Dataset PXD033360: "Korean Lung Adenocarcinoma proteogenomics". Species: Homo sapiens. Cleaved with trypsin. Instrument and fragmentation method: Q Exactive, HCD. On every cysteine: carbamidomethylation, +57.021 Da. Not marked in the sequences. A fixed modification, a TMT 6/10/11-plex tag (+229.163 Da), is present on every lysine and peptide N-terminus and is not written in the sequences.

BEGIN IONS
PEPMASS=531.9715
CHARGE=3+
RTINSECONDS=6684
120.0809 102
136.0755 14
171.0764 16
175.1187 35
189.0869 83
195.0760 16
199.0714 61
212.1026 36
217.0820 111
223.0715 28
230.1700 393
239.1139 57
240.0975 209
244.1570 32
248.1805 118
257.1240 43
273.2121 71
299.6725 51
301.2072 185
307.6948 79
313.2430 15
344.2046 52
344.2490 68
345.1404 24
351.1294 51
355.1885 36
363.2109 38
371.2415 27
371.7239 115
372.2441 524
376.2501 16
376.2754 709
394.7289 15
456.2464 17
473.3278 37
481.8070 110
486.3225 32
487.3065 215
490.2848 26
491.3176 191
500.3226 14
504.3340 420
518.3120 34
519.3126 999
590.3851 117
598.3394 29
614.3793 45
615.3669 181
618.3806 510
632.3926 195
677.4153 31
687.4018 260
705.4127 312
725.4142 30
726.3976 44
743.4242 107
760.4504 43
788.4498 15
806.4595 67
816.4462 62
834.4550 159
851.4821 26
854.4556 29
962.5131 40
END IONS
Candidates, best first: {"AAFVSEQQQK": 0.99}
Molecular formula: C65[13C]8H118N16[15N]2O21
Mass error: -0.1 ppm
Protein match: Integrin alpha-3 (ITGA3, P26006)
Protein positions: 629-638
Organism: Homo sapiens
Neutral mass: 1592.893 Da
Fragment assignments: 120.0809 -> imm. F; 189.0869 -> internal SE-28; 199.0714 -> internal SE-18; 217.0820 -> internal SE; 230.1700 -> tag ion; 244.1570 -> y2-17^2; 257.1240 -> internal QQ; 273.2121 -> a1; 301.2072 -> b1; 344.2490 -> a2; 345.1404 -> internal SEQ; 372.2441 -> b2; 376.2754 -> y1; 486.3225 -> y2-18; 487.3065 -> y2-17; 491.3176 -> a3; 504.3340 -> y2; 519.3126 -> b3; 590.3851 -> a4; 614.3793 -> y3-18; 615.3669 -> y3-17; 618.3806 -> b4; 632.3926 -> y3; 677.4153 -> a5; 687.4018 -> b5-18; 705.4127 -> b5; 743.4242 -> y4-17; 760.4504 -> y4; 806.4595 -> a6; 816.4462 -> b6-18; 834.4550 -> b6; 962.5131 -> b7